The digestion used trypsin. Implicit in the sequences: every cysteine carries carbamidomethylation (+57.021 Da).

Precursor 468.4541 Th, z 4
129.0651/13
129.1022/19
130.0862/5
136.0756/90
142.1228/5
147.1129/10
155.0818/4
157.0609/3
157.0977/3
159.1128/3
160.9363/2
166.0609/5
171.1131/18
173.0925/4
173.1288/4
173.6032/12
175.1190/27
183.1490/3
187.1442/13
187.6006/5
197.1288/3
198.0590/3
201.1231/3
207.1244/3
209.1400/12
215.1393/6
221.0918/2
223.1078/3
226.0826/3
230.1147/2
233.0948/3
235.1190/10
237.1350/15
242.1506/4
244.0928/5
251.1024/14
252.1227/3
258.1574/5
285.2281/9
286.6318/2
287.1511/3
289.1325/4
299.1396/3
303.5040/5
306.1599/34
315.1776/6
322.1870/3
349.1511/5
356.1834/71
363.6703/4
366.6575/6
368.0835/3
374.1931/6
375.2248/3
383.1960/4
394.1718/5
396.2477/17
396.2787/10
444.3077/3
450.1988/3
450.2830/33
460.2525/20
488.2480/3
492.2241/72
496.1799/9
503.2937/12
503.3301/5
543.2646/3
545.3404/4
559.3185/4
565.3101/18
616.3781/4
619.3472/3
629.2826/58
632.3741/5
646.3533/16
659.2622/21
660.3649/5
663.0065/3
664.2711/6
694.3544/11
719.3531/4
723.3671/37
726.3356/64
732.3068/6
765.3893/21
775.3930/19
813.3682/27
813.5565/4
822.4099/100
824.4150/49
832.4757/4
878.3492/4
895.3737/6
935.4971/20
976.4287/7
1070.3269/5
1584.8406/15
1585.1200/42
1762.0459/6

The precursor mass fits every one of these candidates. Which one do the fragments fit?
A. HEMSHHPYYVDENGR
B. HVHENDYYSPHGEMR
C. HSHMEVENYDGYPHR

Best fit: B
Tally of matched b and y ions: 1 for A, 15 for B and 1 for C.

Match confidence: 0.99
Peak labels:
y1 +R	175.1190
y2 +M	306.1599
y4 +GE	492.2241
y5 +H	629.2826
y6 +P	726.3356
y6^2+	363.6703
y7 +S	813.3682
y8 +Y	976.4287
b2 +HV	237.1350
b3 +H	374.1931
b3^2+	187.6006
b4^2+ +E	252.1227
b6 +ND	732.3068
b6^2+	366.6575
b7 +Y	895.3737
y2-17	289.1325
b3-18	356.1834
b7-17	878.3492
a2	209.1400
internal HEND	496.1799
imm(Y)	136.0756